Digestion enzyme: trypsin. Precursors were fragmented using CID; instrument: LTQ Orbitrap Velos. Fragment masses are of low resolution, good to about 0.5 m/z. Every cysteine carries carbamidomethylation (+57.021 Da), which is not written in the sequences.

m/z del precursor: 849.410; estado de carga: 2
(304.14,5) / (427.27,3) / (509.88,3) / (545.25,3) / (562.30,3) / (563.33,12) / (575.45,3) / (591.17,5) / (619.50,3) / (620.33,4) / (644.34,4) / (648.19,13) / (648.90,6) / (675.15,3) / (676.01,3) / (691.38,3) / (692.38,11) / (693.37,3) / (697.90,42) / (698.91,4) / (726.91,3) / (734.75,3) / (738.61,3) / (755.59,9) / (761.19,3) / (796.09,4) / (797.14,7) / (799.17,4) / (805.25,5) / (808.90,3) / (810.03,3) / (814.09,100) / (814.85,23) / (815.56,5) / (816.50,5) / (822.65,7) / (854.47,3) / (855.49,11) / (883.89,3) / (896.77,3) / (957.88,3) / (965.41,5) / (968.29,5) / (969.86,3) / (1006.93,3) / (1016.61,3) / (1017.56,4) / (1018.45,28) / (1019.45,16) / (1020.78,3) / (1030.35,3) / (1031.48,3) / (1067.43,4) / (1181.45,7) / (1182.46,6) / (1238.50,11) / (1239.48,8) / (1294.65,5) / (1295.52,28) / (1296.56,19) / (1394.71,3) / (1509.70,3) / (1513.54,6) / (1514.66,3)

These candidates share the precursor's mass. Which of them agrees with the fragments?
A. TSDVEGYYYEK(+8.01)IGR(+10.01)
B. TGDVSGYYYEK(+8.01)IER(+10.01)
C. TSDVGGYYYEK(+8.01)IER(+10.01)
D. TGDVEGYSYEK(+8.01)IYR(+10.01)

TSDVGGYYYEK(+8.01)IER(+10.01), choice C.

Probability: 0.99
Annotation: 427.27: y3, 563.33: y4, 692.38: y5, 855.49: y6, 1018.45: y7, 509.88: y7^2, 1181.45: y8, 591.17: y8^2, 1238.50: y9, 1295.52: y10, 648.19: y10^2, 1394.71: y11, 697.90: y11^2, 1509.70: y12, 755.59: y12^2, 304.14: b3, 1513.54: b13, 545.25: y4-18, 693.37: y5 13C, 1019.45: y7 13C, 1182.46: y8 13C, 1239.48: y9 13C, 1296.56: y10 13C, 1514.66: b13 13C